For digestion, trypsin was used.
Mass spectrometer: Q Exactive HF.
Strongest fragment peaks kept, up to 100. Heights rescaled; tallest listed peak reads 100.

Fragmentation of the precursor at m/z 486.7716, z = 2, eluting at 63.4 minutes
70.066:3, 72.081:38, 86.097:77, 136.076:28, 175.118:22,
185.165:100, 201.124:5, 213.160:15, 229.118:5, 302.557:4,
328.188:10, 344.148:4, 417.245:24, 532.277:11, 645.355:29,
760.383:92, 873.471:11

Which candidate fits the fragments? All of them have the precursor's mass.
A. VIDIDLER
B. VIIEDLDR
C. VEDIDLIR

Choice A, VIDIDLER. Per candidate, the matched b and y ions number 8 for A, 4 for B and 4 for C.

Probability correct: 99%
Assignments: 175.118: y1; 417.245: y3; 532.277: y4; 645.355: y5; 760.383: y6; 873.471: y7; 213.160: b2; 328.188: b3; 185.165: a2; 201.124: internal ID-CO; 229.118: internal ID; 344.148: internal DID; 72.081: imm. V; 86.097: imm. L/I